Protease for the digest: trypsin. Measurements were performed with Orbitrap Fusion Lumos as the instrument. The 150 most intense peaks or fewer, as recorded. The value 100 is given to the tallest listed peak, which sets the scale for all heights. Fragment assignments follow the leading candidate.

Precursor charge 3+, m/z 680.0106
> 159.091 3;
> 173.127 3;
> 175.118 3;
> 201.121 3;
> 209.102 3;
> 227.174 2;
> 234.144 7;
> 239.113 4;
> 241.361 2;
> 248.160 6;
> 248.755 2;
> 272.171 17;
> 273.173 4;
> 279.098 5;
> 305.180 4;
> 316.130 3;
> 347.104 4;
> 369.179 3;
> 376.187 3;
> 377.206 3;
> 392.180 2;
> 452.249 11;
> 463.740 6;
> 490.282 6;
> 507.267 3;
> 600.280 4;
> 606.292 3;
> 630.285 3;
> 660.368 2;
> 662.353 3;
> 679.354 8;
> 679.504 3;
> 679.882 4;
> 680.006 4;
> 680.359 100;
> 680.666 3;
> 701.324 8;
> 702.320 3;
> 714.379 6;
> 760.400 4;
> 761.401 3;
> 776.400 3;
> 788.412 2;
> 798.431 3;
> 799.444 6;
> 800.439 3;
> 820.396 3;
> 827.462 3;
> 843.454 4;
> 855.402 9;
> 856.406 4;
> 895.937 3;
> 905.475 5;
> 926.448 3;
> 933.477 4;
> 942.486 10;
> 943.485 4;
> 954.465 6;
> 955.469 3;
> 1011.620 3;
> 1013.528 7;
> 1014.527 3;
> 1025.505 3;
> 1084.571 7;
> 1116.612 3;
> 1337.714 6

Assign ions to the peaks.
[(248.160, "y2+ +TK"), (377.206, "y3+ +E"), (490.282, "y4+ +I"), (714.379, "y6+ +SH"), (827.462, "y7+ +L"), (942.486, "y8+ +D"), (1013.528, "y9+ +A"), (507.267, "y9++"), (1084.571, "y10+ +A"), (1337.714, "y13+ +PGV"), (788.412, "y15++ +HT"), (279.098, "b2+ +YD"), (392.180, "b3+ +I"), (600.280, "b5+ +AH"), (701.324, "b6+ +T"), (855.402, "b8+ +PG"), (954.465, "b9+ +V"), (1025.505, "b10+ +A"), (606.292, "b12++ +AD"), (895.937, "b17++"), (173.127, "internal LS-CO"), (201.121, "internal LS"), (209.102, "internal AH"), (239.113, "internal HT"), (856.406, "b8+ isotope"), (943.485, "y8+ isotope"), (955.469, "b9+ isotope"), (1014.527, "y9+ isotope")]

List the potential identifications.
- YDIAHTPGVAADLSHIETK, probability 99%

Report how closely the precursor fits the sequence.
The theoretical m/z is 680.0128, which gives an error of -3.3 ppm.

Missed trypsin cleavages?
Missed sites: 0.

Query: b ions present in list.
b2, b3, b5, b6, b8, b9, b10, b12 and b17.